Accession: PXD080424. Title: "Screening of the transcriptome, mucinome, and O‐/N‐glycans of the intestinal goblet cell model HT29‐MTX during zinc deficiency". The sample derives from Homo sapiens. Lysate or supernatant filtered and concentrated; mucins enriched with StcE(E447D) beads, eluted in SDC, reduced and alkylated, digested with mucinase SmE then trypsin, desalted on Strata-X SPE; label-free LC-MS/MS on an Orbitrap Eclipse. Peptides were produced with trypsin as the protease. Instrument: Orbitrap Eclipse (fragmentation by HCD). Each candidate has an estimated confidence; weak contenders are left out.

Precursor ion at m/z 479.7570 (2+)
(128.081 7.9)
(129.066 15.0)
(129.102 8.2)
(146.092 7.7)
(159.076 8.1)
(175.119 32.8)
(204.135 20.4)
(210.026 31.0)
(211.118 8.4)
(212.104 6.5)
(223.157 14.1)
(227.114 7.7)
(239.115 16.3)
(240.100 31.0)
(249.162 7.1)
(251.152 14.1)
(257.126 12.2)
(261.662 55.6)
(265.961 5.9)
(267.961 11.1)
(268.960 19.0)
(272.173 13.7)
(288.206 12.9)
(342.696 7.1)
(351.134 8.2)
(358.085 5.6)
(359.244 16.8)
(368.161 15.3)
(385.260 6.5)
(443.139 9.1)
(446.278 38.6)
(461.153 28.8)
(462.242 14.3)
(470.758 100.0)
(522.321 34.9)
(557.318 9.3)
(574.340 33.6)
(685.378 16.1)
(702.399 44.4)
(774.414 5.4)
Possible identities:
#1 QQQQSALR: 99%
Error: +0.3 ppm
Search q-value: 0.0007
Protein match: Myosin-14 (MYH14, Q7Z406)
Residues: 827-834
Peak annotations:
159.076 internal SA
175.119 y1
239.115 b2-H2O
240.100 b2-NH3
257.126 b2
288.206 y2
342.696 y6-H2O^2
359.244 y3
368.161 b3-NH3
446.278 y4
470.758 p-H2O^2
557.318 y5-NH3
574.340 y5
685.378 y6-NH3
702.399 y6